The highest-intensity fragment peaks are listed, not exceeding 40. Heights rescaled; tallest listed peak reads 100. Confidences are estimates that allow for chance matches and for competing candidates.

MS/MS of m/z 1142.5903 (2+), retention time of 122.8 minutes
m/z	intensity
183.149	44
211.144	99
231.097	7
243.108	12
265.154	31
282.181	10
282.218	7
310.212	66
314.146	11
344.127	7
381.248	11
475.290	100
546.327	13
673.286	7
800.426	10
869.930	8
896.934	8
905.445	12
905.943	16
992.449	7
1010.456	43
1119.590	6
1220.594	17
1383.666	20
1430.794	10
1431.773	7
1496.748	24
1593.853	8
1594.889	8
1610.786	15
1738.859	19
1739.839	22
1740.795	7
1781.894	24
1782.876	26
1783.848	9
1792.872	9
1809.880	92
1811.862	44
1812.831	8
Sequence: ETMTEVYRPLYLNQAPLVF [99%]
Formula: C106H162N24O30S; Precursor mass error: +2.2 ppm; Explained intensity: 83%; Neutral mass: 2283.166 Da; Peptide ends: one end was not made by the enzyme; Residues the ladder does not order: E1-T2, M3-V6, P9-L10, P16-L17, V18-F19
Identified fragments: 475.290 is y4; 211.144 is internal PL; 1809.880 is b15; 310.212 is internal PLV; 183.149 is internal PL-CO; 1010.456 is b8; 265.154 is y2; 1781.894 is a15; 1496.748 is b12; 1383.666 is b11; 1738.859 is b14; 1220.594 is b10; 905.943 is b15 2+ isotope; 1610.786 is b13; 546.327 is y5; 905.445 is b15 2+; 243.108 is internal NQ; 381.248 is internal APLV; 314.146 is internal NQA; 282.181 is internal APL; 1430.794 is y12; 1792.872 is b15-NH3; 1593.853 is y13; 869.930 is b14 2+; 896.934 is b15-NH3 2+; 344.127 is b3-H2O; 673.286 is b6-H2O; 992.449 is b8-H2O; 231.097 is b2

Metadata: The peptides result from digestion with trypsin. Spectra from Orbitrap Exploris 480, fragmentation method HCD.